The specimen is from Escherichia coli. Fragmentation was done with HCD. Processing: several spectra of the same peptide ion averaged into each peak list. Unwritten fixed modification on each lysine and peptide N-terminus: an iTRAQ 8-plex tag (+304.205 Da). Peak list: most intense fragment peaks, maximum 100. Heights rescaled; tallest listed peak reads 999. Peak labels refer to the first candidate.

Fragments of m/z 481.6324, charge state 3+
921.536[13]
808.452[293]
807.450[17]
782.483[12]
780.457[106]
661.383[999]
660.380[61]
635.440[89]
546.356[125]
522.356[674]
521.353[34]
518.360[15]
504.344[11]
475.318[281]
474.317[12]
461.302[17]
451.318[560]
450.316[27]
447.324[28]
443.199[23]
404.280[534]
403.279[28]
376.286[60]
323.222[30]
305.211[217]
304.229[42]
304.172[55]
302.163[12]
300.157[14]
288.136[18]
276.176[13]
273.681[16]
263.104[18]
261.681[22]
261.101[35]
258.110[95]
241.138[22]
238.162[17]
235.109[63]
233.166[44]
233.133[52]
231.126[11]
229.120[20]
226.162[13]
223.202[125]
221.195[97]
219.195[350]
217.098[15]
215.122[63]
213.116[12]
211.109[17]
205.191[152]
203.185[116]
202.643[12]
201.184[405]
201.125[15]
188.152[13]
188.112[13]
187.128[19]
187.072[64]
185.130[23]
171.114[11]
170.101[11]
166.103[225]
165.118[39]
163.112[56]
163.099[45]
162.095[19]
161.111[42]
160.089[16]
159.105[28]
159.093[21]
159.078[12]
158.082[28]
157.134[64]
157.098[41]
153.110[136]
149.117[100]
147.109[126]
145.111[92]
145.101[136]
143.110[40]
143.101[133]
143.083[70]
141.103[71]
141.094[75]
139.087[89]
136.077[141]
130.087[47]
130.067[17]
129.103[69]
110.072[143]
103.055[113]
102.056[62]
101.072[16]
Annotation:
451.318,y1+
226.162,y1++
522.356,y2+
261.681,y2++
635.440,y3+
404.280,b1+
475.318,b2+
546.356,b3+
661.383,b4+
808.452,b5+
921.536,b6+
504.344,y2-H2O+
376.286,a1+
447.324,a2+
518.360,a3+
780.457,a5+
143.083,internal AA
157.134,internal LA-CO
159.078,internal AD-CO
185.130,internal LA
187.072,internal AD
235.109,internal DF-CO
258.110,internal AAD
263.104,internal DF
305.211,whole tag
Assignment: VAADFLAK, probability 0.99
Chemical formula: C53[13C]14H111N15[15N]2O17
Calculated mass: 1441.8754 Da
Intensity explained: 51%
Protein: Aspartate aminotransferase (aspC, P00509)
Taxon: Escherichia coli
Residues whose order the peaks leave open: none